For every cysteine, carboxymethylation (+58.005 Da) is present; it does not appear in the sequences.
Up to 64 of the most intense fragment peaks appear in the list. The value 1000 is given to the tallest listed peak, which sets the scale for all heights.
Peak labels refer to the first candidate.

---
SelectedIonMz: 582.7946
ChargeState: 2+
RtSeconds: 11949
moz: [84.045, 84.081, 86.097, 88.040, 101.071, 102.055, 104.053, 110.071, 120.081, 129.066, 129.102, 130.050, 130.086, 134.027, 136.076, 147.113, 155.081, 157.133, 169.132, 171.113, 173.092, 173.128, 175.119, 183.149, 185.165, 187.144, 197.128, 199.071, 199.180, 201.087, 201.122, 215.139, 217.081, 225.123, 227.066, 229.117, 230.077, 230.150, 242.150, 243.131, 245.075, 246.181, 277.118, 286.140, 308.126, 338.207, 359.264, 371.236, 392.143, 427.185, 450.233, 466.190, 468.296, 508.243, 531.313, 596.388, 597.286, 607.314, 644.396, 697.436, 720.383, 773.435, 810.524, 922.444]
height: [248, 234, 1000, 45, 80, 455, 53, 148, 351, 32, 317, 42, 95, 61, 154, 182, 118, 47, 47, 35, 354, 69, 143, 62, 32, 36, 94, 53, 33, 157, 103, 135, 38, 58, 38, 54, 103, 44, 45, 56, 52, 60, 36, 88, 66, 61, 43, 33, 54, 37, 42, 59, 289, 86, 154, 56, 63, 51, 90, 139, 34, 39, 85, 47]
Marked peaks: 147.113 (y(1)) | 308.126 (y(2)) | 508.243 (y(4)) | 607.314 (y(5)) | 720.383 (y(6)) | 922.444 (y(8)) | 243.131 (b(2)) | 129.102 (y(1)-H2O) | 130.086 (y(1)-NH3) | 225.123 (b(2)-H2O) | 427.185 (b(4)-H2O) | 102.055 (a(1)) | 215.139 (a(2)) | 84.045 (Imm-E-H2O) | 84.081 (Imm-K-NH3) | 86.097 (Imm-L/I) | 88.040 (Imm-D)
Call: ELSDLVSICK - firm
Modifications: only the fixed ones
Formula: C49H85N11O19S
Theoretical neutral mass: 1163.5744 Da
Matched intensity: 44%
Cleavages seen: 6 of 9
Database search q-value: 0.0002
Neutral mass: 1163.575 Da
Residues the ladder does not order: E1-L2, S3-D4, S7-I8

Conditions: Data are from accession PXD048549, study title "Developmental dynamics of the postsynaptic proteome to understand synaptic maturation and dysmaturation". The study covers Callithrix jacchus and Mus musculus. Experimental condition: health: normal; time: adult; extract: postsynaptic density fraction. Proteins were proteolysed with trypsin. Recorded with HCD fragmentation (instrument: Q Exactive HF-X).